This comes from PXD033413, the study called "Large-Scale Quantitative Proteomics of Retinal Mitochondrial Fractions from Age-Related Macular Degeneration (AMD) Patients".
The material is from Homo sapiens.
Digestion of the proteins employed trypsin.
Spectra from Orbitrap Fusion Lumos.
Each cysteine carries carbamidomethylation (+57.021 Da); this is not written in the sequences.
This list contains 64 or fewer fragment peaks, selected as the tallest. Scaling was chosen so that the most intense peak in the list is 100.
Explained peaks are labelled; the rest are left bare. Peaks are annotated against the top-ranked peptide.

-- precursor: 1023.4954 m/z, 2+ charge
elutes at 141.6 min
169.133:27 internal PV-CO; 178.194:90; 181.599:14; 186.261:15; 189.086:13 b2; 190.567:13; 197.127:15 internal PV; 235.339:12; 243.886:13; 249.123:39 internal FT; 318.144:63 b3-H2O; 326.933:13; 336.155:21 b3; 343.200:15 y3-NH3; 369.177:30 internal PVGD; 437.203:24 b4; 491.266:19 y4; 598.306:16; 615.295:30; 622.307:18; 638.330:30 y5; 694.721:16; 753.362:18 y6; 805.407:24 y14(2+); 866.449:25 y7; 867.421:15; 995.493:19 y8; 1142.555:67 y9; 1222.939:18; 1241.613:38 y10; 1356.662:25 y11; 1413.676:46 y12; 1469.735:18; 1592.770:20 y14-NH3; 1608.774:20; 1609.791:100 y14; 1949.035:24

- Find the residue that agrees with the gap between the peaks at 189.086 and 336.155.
  Gap 147.069: phenylalanine (F), residue mass 147.068.

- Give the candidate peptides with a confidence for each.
  TSFTPVGDVFELN[Deamidated]FMNVK (0.99)

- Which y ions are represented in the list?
  y4, y5, y6, y7, y8, y9, y10, y11, y12 and y14.